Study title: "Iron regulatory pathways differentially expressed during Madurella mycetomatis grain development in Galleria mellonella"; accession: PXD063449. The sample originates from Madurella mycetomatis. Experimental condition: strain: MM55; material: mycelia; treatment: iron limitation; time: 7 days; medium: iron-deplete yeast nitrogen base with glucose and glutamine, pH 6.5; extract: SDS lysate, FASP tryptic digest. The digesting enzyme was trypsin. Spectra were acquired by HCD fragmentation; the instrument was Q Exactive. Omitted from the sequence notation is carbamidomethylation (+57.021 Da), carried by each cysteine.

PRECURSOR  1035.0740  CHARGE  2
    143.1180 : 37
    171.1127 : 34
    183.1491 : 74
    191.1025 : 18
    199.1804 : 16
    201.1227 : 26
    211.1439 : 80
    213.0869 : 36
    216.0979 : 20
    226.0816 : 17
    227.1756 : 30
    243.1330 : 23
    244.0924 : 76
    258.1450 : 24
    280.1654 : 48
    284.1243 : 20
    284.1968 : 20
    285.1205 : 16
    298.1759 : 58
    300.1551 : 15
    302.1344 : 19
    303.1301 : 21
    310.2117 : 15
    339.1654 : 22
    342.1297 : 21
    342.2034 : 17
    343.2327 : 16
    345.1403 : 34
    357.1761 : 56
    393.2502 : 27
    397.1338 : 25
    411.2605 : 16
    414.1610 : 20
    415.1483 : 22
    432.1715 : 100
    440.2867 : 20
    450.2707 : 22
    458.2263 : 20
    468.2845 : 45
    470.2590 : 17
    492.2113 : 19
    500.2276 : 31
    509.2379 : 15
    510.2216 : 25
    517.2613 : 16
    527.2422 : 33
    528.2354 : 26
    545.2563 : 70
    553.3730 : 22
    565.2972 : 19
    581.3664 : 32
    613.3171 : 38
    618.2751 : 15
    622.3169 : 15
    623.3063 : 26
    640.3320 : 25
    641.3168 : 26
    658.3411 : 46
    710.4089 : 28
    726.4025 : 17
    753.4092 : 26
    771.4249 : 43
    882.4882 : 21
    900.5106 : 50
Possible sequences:
- STNEILLLDVAPLSLGIETA (prob. 90%)
Modifications: none; Calculated mass: 2068.1304 Da; Precursor error: +1.5 ppm; Intensity explained: 53%; Backbone bonds with an ion: 7 of 19; Protein match: Heat shock 70 kDa protein (MMYC01_202034, A0A175WDC7); Taxon: Madurella mycetomatis; Peptide ends: one end was not made by the enzyme; Order taken from the database: S1-N3, L8-A11, P12-E18, T19-A20
Interpreted peaks: 432.1715 -> b4, 545.2563 -> b5, 298.1759 -> int(PLS), 357.1761 -> int(NEI), 900.5106 -> y9, 280.1654 -> int(PLS-H2O), 658.3411 -> b6, 468.2845 -> int(PLSLG), 771.4249 -> b7, 345.1403 -> int(TNE), 527.2422 -> b5-H2O, 581.3664 -> int(PLSLGI), 753.4092 -> b7-H2O, 528.2354 -> b5-NH3, 641.3168 -> b6-NH3, 640.3320 -> b6-H2O, 258.1450 -> int(SLG), 339.1654 -> int(NEI-H2O), 415.1483 -> b4-NH3, 303.1301 -> b3, 882.4882 -> y9-H2O, 284.1968 -> int(LGI), 458.2263 -> int(TNEI), 414.1610 -> b4-H2O, 302.1344 -> y3-H2O, 191.1025 -> y2, 342.2034 -> int(LLD), 470.2590 -> int(NEIL), 285.1205 -> b3-H2O, 411.2605 -> int(PLSL), 517.2613 -> a5, 300.1551 -> int(GIE)